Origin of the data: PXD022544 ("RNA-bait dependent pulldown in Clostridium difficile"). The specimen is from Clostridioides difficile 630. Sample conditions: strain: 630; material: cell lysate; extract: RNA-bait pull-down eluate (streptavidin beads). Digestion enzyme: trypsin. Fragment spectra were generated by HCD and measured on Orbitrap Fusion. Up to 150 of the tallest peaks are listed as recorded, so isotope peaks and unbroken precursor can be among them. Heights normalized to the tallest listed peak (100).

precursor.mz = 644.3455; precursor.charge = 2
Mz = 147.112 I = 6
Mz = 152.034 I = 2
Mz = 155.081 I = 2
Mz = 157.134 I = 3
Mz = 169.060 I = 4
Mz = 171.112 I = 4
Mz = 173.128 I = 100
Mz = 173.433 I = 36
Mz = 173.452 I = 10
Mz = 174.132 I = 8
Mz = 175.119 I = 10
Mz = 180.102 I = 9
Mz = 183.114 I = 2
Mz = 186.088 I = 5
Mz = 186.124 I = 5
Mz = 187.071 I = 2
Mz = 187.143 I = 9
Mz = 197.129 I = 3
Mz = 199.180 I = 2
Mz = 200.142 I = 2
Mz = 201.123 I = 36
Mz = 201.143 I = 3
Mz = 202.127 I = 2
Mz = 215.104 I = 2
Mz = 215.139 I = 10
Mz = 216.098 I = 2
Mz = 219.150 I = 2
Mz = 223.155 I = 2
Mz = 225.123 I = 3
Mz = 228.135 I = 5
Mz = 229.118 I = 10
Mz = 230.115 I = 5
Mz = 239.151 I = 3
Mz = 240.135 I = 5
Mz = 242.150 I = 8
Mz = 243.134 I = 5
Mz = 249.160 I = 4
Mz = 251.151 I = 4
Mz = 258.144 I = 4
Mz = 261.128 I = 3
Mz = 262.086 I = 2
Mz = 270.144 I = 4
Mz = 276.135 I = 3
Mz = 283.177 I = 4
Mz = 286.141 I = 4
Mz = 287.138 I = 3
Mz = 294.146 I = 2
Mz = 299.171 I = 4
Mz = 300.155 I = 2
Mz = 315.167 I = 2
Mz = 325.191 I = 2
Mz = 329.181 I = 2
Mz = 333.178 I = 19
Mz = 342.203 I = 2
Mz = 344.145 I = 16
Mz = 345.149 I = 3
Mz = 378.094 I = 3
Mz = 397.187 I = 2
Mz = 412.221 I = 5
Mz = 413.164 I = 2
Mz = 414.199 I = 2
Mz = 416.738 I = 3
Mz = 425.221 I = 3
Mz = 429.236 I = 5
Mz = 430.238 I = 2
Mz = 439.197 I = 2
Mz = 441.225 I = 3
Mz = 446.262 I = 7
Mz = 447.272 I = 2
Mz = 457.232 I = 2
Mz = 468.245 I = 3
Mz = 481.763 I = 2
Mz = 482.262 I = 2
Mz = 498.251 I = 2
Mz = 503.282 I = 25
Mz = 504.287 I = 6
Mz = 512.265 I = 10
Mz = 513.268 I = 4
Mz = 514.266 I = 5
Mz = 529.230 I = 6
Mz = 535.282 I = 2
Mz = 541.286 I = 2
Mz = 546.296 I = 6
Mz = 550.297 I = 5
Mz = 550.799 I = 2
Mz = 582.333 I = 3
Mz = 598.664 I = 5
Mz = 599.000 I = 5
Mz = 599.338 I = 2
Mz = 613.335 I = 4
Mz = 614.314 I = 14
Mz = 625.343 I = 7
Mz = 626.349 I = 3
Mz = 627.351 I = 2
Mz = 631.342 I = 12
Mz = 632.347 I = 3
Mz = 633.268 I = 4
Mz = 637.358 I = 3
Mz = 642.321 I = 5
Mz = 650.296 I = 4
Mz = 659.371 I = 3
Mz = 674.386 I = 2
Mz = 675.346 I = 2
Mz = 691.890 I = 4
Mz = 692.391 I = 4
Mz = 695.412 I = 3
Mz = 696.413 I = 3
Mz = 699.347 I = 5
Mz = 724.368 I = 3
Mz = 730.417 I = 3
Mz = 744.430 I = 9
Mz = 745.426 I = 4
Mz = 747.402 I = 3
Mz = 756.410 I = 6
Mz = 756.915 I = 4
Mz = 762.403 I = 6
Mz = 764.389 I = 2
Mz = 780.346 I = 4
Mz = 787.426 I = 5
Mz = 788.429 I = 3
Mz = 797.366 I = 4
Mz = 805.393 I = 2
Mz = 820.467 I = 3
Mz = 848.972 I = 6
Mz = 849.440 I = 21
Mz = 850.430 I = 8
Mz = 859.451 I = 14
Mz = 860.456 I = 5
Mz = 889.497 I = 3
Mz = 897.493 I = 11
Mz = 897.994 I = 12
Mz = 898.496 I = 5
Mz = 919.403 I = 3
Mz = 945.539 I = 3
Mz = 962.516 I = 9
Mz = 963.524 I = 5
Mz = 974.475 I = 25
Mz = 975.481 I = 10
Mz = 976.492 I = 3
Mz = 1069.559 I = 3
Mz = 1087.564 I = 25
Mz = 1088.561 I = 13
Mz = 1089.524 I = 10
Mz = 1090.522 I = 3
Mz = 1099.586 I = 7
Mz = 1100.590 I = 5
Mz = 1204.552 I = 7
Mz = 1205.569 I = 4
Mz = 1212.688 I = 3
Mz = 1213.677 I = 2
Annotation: [(147.112, "y1"), (169.060, "internal GE-18"), (171.112, "internal GI"), (173.128, "a2"), (174.132, "a2 13C"), (183.114, "b2-18"), (186.088, "internal QG"), (187.071, "internal GE"), (201.123, "b2"), (202.127, "b2 13C"), (228.135, "internal GIG"), (229.118, "internal LD"), (242.150, "internal IQ"), (258.144, "y2-18"), (299.171, "internal IQG"), (300.155, "internal IGE"), (315.167, "y3-18"), (333.178, "y3"), (342.203, "internal ILD"), (344.145, "internal LDD"), (345.149, "internal LDD 13C"), (414.199, "internal DIQG"), (429.236, "b4"), (430.238, "b4 13C"), (446.262, "y4"), (457.232, "internal ILDD"), (503.282, "y5"), (504.287, "y5 13C"), (535.282, "y10-18^2"), (613.335, "y6-18"), (614.314, "y6-17"), (631.342, "y6"), (632.347, "y6 13C"), (744.430, "y7"), (859.451, "y8"), (860.456, "y8 13C"), (974.475, "y9"), (975.481, "y9 13C"), (976.492, "y9 13C2"), (1069.559, "y10-18"), (1087.564, "y10"), (1088.561, "y10 13C")]
Peptide call: SILDDIQGIGEK, probability 99%
PTMs: none
Chemical formula: C55H94N14O21
Precursor error: +3.6 ppm
Share of listed intensity explained: 47%
Cleavages seen: 9 of 11
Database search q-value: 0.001
From protein: UvrABC system protein C (uvrC, Q180Q8)
Location: 548-559
Observed mass: 1286.676 Da
Order not fixed by the main ion series: S1-I2, G10-E11